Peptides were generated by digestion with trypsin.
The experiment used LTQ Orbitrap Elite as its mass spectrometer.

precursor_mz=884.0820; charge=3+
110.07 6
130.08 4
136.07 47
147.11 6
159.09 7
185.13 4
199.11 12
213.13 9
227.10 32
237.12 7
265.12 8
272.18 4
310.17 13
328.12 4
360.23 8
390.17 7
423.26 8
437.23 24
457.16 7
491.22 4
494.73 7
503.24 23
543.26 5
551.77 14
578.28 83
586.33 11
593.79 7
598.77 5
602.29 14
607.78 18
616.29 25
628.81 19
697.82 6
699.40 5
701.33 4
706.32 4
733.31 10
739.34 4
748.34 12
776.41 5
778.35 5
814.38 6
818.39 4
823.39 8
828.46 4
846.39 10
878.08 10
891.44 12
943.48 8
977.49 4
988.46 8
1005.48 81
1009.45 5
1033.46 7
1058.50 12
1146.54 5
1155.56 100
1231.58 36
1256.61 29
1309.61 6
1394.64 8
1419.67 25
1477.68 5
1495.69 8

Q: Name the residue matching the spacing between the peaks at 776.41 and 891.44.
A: Subtraction gives 115.03, which matches the residue mass of aspartate (D) (115.03).

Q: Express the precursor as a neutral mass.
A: That works out to 2649.224 Da: (m/z − 1.00728) × 3.

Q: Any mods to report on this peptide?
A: No.

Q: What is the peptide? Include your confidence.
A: WIHPEIDNPEYTPDDELYLYK
ID confidence: 0.99

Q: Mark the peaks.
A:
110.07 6 immonium H
130.08 4 n/a
136.07 47 immonium Y
147.11 6 y1
159.09 7 immonium W
185.13 4 n/a
199.11 12 internal TP
213.13 9 n/a
227.10 32 internal PE
237.12 7 internal YT-CO
265.12 8 internal YT
272.18 4 a2
310.17 13 y2
328.12 4 internal PDD
360.23 8 n/a
390.17 7 internal PEY
423.26 8 y3
437.23 24 b3
457.16 7 n/a
491.22 4 internal PEYT
494.73 7 b8-NH3²⁺
503.24 23 b8²⁺
543.26 5 b9-NH3²⁺
551.77 14 b9²⁺
578.28 83 y9²⁺
586.33 11 y4
593.79 7 n/a
598.77 5 n/a
602.29 14 n/a
607.78 18 b10-NH3²⁺
616.29 25 b10²⁺
628.81 19 y10²⁺
697.82 6 b11²⁺
699.40 5 y5
701.33 4 y11-H2O²⁺
706.32 4 n/a
733.31 10 internal PDDELY
739.34 4 b12-H2O²⁺
748.34 12 b12²⁺
776.41 5 b6
778.35 5 n/a
814.38 6 y13-H2O²⁺
818.39 4 n/a
823.39 8 y13²⁺
828.46 4 n/a
846.39 10 n/a
878.08 10 precursor-H2O³⁺
891.44 12 b7
943.48 8 y7
977.49 4 a8
988.46 8 b8-NH3
1005.48 81 b8
1009.45 5 n/a
1033.46 7 n/a
1058.50 12 y8
1146.54 5 n/a
1155.56 100 y9
1231.58 36 b10
1256.61 29 y10
1309.61 6 n/a
1394.64 8 b11
1419.67 25 y11
1477.68 5 b12-H2O
1495.69 8 b12

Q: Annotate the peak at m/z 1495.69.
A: The signal at m/z 1495.69 is annotated b12: the first 12 residues (WIHPEIDNPEYT), charge 1+.

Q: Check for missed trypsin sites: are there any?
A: None were missed.

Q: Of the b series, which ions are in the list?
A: b3, b6, b7, b8, b9, b10, b11 and b12.

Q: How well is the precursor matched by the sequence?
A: From the calculated m/z, 884.0831, an error of -1.3 ppm follows.